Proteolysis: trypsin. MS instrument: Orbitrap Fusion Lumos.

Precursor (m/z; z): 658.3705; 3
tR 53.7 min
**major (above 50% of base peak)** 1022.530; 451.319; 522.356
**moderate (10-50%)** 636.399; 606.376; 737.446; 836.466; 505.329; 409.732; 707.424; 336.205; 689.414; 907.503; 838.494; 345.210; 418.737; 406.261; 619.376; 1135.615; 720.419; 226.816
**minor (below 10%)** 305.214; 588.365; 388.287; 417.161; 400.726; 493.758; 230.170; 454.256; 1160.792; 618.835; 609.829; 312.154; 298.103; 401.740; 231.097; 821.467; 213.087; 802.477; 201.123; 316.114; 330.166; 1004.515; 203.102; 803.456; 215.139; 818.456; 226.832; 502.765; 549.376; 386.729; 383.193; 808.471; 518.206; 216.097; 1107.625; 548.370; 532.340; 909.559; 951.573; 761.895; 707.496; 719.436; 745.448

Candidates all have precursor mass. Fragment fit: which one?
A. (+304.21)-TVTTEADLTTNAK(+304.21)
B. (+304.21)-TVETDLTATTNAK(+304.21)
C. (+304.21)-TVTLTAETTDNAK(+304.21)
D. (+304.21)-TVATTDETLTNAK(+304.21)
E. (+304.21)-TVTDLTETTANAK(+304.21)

The answer is (+304.21)-TVTTEADLTTNAK(+304.21), option A.

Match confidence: confident
Peak assignments:
201.12 internal-VT
203.10 internal-TT
213.09 internal-TE-H2O
215.14 internal-LT
216.10 internal-TN
231.10 internal-TE
298.10 internal-EAD-H2O
305.21 cleaved tag
312.15 internal-DLT-H2O
316.11 internal-EAD
330.17 internal-DLT
406.26 b1
417.16 internal-TEAD
451.32 y1
505.33 b2
522.36 y2
588.37 b3-H2O
606.38 b3
619.38 y3-NH3
636.40 y3
689.41 b4-H2O
707.42 b4
719.44 y4-H2O
720.42 y4-NH3
737.45 y4
808.47 a5
818.46 b5-H2O
821.47 y5-NH3
836.47 b5
838.49 y5
907.50 b6
951.57 y6
1004.52 b7-H2O
1022.53 b7
1107.63 a8
1135.62 b8